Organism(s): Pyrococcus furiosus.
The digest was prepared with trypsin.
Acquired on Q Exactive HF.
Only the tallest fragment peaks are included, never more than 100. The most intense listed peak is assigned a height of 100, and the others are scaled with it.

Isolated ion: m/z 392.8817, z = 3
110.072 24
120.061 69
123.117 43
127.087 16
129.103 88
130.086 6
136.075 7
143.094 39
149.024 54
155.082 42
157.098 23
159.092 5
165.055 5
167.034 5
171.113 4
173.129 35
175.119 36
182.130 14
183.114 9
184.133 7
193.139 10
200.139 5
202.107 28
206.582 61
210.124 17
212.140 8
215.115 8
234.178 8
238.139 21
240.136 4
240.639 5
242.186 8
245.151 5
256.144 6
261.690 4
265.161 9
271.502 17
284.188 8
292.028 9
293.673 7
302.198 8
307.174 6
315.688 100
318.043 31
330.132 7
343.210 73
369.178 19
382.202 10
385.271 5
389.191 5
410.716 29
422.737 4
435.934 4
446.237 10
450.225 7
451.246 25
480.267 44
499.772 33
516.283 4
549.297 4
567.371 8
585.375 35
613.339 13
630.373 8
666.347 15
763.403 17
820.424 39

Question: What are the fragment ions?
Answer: {"175.119": "y1", "343.210": "y3", "480.267": "y4", "240.639": "y4^2", "666.347": "y5", "763.403": "y6", "382.202": "y6^2", "820.424": "y7", "410.716": "y7^2", "157.098": "b2", "129.103": "a2", "110.072": "Imm-H", "159.092": "Imm-W"}

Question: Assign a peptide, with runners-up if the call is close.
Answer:
  VGSIGPWHPAR (secure)